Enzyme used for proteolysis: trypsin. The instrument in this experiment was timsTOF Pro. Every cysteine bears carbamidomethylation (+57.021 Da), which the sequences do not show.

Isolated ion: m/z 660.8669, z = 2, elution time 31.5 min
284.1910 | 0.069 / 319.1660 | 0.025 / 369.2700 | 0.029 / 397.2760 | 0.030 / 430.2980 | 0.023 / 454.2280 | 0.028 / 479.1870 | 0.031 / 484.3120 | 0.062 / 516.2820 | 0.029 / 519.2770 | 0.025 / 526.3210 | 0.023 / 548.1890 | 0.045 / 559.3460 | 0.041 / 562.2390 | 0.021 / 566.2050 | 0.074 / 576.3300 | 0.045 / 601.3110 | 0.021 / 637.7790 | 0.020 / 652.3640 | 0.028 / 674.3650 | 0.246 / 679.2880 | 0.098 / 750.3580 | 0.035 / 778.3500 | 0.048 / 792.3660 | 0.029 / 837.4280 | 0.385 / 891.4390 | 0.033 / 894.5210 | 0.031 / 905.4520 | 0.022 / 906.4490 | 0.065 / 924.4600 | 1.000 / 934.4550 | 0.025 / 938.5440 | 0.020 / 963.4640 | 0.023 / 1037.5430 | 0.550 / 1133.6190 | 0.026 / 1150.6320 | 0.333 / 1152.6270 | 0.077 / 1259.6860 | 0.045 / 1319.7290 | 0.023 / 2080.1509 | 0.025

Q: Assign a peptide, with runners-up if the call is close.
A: AVLLSYDEAIVK [high, 99%]

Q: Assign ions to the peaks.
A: 284.1910 is b_3, 397.2760 is b_4, 430.2980 is y_4, 454.2280 is y_8-NH3^2, 484.3120 is b_5, 519.2770 is y_9^2, 559.3460 is y_5, 652.3640 is parent-NH3^2, 674.3650 is y_6, 837.4280 is y_7, 891.4390 is b_8, 906.4490 is y_8-H2O, 924.4600 is y_8, 1037.5430 is y_9, 1150.6320 is y_10

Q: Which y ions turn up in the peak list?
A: y4, y5, y6, y7, y8, y9 and y10.